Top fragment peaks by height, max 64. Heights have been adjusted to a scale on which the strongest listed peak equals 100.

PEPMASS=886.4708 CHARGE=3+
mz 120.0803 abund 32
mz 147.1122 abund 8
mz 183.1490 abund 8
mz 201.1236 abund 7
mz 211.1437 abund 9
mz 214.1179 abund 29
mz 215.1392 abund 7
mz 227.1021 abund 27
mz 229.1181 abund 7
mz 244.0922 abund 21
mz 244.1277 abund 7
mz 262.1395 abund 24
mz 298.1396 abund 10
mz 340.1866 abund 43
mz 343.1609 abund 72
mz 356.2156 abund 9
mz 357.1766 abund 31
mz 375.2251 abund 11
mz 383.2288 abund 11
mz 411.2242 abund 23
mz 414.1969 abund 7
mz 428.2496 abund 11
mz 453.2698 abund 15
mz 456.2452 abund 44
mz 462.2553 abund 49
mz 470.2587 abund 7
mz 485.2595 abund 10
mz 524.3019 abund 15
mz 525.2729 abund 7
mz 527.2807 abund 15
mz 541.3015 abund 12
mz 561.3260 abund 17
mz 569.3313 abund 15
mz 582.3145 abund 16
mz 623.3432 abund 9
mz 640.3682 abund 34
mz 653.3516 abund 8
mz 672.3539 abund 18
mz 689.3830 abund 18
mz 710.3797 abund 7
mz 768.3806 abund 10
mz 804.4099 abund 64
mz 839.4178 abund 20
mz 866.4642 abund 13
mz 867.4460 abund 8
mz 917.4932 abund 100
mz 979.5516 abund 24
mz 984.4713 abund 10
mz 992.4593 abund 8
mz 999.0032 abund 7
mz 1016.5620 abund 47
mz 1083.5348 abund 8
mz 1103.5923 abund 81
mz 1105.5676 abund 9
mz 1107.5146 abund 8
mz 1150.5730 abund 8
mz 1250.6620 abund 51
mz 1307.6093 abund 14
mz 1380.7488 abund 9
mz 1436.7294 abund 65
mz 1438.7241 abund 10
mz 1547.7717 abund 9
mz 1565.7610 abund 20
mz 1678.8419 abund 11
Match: VNEIIAPEIIEGEFSVLDQVSIDK (prob. 0.99)
Modified residues: none
Formula: C119H193N27O41
Precursor error: +2.2 ppm
Bond coverage: 20 of 23
Measured neutral mass: 2656.391 Da
Cleavage: one end was not made by the enzyme
Fragment annotation: 120.0803 -> imm(F), 147.1122 -> y(1), 201.1236 -> int. SI, 214.1179 -> b(2), 227.1021 -> int. PE, 229.1181 -> int. LD, 244.0922 -> int. NE, 244.1277 -> y(2)-H2O, 262.1395 -> y(2), 298.1396 -> int. APE, 340.1866 -> int. PEI, 343.1609 -> b(3), 356.2156 -> int. EII, 357.1766 -> int. NEI, 375.2251 -> y(3), 411.2242 -> int. IAPE, 428.2496 -> a(4), 453.2698 -> int. PEII, 456.2452 -> b(4), 462.2553 -> y(4), 470.2587 -> int. NEII, 485.2595 -> int. EIIE, 561.3260 -> y(5), 569.3313 -> b(5), 582.3145 -> int. PEIIE, 623.3432 -> b(6)-NH3, 640.3682 -> b(6), 672.3539 -> y(6)-NH3, 689.3830 -> y(6), 804.4099 -> y(7), 866.4642 -> b(8), 917.4932 -> y(8), 979.5516 -> b(9), 1016.5620 -> y(9), 1103.5923 -> y(10), 1250.6620 -> y(11), 1436.7294 -> y(13), 1547.7717 -> y(14)-H2O, 1565.7610 -> y(14), 1678.8419 -> y(15)

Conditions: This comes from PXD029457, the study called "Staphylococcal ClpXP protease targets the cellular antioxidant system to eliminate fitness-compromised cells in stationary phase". The analysed material came from Staphylococcus aureus. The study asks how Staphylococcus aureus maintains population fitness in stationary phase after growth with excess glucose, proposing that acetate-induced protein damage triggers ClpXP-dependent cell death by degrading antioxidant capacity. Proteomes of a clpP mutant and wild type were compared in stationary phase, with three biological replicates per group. Peptides were produced with trypsin as the protease. The experiment used Orbitrap Fusion Lumos as its mass spectrometer.